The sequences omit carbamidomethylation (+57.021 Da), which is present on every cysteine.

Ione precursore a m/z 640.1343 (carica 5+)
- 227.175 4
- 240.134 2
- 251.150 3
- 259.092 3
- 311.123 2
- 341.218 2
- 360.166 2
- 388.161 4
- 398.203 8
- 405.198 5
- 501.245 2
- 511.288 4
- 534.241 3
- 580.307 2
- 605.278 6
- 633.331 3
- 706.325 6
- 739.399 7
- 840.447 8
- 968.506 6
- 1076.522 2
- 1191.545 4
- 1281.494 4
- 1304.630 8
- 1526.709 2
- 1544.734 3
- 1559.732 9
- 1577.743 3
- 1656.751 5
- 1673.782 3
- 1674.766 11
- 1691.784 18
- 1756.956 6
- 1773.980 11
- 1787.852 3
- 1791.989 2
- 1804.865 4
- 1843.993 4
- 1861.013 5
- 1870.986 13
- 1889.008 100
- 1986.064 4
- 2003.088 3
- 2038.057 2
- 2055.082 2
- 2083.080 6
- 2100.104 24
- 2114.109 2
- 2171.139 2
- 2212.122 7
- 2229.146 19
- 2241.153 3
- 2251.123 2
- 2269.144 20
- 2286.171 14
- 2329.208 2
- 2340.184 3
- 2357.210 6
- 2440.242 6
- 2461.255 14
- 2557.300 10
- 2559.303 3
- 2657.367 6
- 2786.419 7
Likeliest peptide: DGGIIRRTKRKGEGYSNPNEGATVEIHLE (very likely, 90%)
Explained intensity: 59% | Cleavages seen: 9 of 28 | Residues whose order the peaks leave open: D1-N17, V24-E25, H27-E29
Peak labels:
- 227.175 4 (internal II)
- 240.134 2 (unassigned)
- 251.150 3 (internal IH)
- 259.092 3 (unassigned)
- 311.123 2 (unassigned)
- 341.218 2 (internal GGII)
- 360.166 2 (unassigned)
- 388.161 4 (unassigned)
- 398.203 8 (y(3))
- 405.198 5 (unassigned)
- 501.245 2 (unassigned)
- 511.288 4 (y(4))
- 534.241 3 (unassigned)
- 580.307 2 (unassigned)
- 605.278 6 (unassigned)
- 633.331 3 (unassigned)
- 706.325 6 (unassigned)
- 739.399 7 (y(6))
- 840.447 8 (y(7))
- 968.506 6 (y(9))
- 1076.522 2 (unassigned)
- 1191.545 4 (unassigned)
- 1281.494 4 (unassigned)
- 1304.630 8 (unassigned)
- 1526.709 2 (unassigned)
- 1544.734 3 (unassigned)
- 1559.732 9 (unassigned)
- 1577.743 3 (unassigned)
- 1656.751 5 (unassigned)
- 1673.782 3 (unassigned)
- 1674.766 11 (unassigned)
- 1691.784 18 (unassigned)
- 1756.956 6 (b(16)-H2O)
- 1773.980 11 (unassigned)
- 1787.852 3 (unassigned)
- 1791.989 2 (unassigned)
- 1804.865 4 (unassigned)
- 1843.993 4 (unassigned)
- 1861.013 5 (a(17))
- 1870.986 13 (b(17)-H2O)
- 1889.008 100 (b(17))
- 1986.064 4 (b(18))
- 2003.088 3 (unassigned)
- 2038.057 2 (unassigned)
- 2055.082 2 (unassigned)
- 2083.080 6 (b(19)-NH3)
- 2100.104 24 (b(19))
- 2114.109 2 (unassigned)
- 2171.139 2 (unassigned)
- 2212.122 7 (b(20)-NH3)
- 2229.146 19 (b(20))
- 2241.153 3 (unassigned)
- 2251.123 2 (unassigned)
- 2269.144 20 (b(21)-NH3)
- 2286.171 14 (b(21))
- 2329.208 2 (a(22))
- 2340.184 3 (b(22)-NH3)
- 2357.210 6 (b(22))
- 2440.242 6 (b(23)-H2O)
- 2461.255 14 (unassigned)
- 2557.300 10 (unassigned)
- 2559.303 3 (unassigned)
- 2657.367 6 (unassigned)
- 2786.419 7 (unassigned)

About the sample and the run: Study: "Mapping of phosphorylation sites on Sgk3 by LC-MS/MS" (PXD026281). The sample derives from Homo sapiens. Sample details: strain: HEK 293T cells (expression host); material: purified recombinant Sgk3 protein; extract: GluC digest. Enzyme used for proteolysis: Glu-C. MS instrument: Q Exactive. The peak lists were processed by MaxQuant, which moves fragments of known charge to their 1+ m/z.